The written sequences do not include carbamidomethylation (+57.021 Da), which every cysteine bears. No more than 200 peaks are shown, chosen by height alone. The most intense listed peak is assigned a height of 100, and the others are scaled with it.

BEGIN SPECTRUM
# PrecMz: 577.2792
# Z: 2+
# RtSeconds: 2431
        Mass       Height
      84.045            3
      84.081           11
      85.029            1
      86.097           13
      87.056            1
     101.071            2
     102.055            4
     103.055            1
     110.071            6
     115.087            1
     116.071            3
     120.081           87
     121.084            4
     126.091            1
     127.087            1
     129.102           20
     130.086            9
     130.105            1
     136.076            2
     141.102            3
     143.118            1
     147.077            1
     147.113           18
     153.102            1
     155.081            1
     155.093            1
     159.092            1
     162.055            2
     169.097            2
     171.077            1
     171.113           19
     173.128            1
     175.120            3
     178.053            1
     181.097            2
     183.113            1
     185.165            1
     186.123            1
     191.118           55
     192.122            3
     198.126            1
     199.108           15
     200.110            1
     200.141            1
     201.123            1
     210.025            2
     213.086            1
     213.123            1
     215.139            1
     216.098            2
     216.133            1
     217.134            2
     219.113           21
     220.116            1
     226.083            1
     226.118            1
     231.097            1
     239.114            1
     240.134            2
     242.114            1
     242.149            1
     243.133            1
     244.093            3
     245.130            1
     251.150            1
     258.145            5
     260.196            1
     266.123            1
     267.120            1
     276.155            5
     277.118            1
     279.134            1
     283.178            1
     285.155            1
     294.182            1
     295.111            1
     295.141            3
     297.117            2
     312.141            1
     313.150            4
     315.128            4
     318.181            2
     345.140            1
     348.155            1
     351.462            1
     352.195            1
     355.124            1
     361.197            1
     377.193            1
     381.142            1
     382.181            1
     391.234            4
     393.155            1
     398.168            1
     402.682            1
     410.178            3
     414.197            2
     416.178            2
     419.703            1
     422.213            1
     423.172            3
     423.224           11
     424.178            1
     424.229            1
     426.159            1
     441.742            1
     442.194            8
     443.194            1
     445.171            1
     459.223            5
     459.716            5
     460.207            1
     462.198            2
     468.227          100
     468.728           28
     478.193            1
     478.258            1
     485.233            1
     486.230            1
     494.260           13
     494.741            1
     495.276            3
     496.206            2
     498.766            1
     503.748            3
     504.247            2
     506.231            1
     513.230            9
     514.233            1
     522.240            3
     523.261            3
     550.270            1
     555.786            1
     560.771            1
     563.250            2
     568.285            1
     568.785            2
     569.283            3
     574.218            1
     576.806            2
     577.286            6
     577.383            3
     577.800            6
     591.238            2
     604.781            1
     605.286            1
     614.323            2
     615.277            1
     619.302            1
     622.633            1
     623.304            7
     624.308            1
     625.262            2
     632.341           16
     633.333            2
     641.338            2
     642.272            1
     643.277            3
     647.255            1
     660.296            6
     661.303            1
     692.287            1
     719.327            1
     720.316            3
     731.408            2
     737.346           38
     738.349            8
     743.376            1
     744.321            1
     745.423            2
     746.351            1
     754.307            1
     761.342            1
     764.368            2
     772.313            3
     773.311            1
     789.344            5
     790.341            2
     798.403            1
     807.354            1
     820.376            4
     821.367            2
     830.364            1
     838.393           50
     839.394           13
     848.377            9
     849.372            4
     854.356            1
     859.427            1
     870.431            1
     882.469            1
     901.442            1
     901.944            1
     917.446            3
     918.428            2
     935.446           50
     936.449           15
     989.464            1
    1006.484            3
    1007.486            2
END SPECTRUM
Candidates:
* FAPTNEAFEK (high, 99%)
Share of listed intensity explained: 78%
Cleavages seen: 9 of 9
From protein: Periostin (POSTN, Q15063)
Precursor neutral mass: 1152.544 Da
Assignments:
y1 +K: 147.113
y2 +E: 276.155
y3 +F: 423.224
y4 +A: 494.260
y5 +E: 623.304
y6 +N: 737.346
y7 +T: 838.393
y7^2+: 419.703
y8 +P: 935.446
y8^2+: 468.227
y9 +A: 1006.484
y9^2+: 503.748
b2 +FA: 219.113
b6: 660.296
y1-18: 129.102
y1-17: 130.086
y2-18: 258.145
y5-18: 605.286
y6-17: 720.316
y7-18: 820.376
y7-17: 821.367
y8-17: 918.428
y8-18^2+: 459.223
y8-17^2+: 459.716
y9-17: 989.464
y9-18^2+: 494.741
b6-17: 643.277
a2: 191.118
AP-28 internal: 141.102
AP internal: 169.097
PT-28 internal: 171.113
PT-18 internal: 181.097
PT internal: 199.108
TN internal: 216.098
NE-18 internal: 226.083
NE internal: 244.093
FE internal: 277.118
PTN-18 internal: 295.141
NEA-18 internal: 297.117
PTN internal: 313.150
NEA internal: 315.128
TNE internal: 345.140
EAF internal: 348.155
TNEA internal: 416.178
PTNE internal: 442.194
NEAF internal: 462.198
PTNEA internal: 513.230
immonium E-18: 84.045
immonium K-17: 84.081
immonium N: 87.056
immonium E: 102.055
immonium F: 120.081
immonium F isotope: 121.084
y1-18 isotope: 130.105
a2 isotope: 192.122
PT internal isotope: 200.110
b2 isotope: 220.116
y3 isotope: 424.229
PTNE internal isotope: 443.194
y8^2+ isotope: 468.728
y9^2+ isotope: 504.247
PTNEA internal isotope: 514.233
y5 isotope: 624.308
b6 isotope: 661.303
y6 isotope: 738.349
y7 isotope: 839.394
y8 isotope: 936.449
y9 isotope: 1007.486

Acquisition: Source organism: Homo sapiens. Sample details: material: lung tissue; clinical group: lung adenocarcinoma tumor; method: nanoLC-MS/MS, Q Exactive Plus, data-dependent, label-free. The spectra were recorded with HCD fragmentation.